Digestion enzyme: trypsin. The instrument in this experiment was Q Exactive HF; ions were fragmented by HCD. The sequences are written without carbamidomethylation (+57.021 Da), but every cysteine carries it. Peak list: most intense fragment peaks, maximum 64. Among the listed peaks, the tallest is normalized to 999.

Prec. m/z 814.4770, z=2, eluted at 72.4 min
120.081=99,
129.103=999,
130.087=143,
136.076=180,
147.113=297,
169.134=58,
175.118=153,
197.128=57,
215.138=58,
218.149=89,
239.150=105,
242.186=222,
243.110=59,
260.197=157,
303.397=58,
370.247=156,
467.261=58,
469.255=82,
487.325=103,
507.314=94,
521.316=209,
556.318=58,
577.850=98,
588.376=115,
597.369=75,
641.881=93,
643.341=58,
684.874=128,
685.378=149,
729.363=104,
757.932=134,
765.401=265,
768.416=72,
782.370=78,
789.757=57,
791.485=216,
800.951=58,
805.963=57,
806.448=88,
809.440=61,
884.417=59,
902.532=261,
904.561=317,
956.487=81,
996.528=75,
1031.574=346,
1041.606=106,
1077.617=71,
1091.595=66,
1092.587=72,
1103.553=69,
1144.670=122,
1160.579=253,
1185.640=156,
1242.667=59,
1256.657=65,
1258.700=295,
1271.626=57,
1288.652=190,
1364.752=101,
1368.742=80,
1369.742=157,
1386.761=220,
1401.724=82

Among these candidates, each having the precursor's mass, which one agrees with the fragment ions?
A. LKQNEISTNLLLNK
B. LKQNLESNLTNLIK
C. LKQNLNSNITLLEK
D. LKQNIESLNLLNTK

Best fit: B

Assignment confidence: 0.99
Peak assignments: 129.103 y1-18, 1031.574 y9, 147.113 y1, 1258.700 y11, 902.532 y8, 242.186 b2, 1386.761 y12, 260.197 y2, 1369.742 y12-17, 370.247 b3, 685.378 y12-17(2+), 130.087 y1-17, 757.932 y13(2+), 684.874 b12(2+), 1144.670 y10, 588.376 y5, 487.325 y4, 1368.742 b12, 597.369 b5, 467.261 b4-17, 805.963 precursor-17(2+)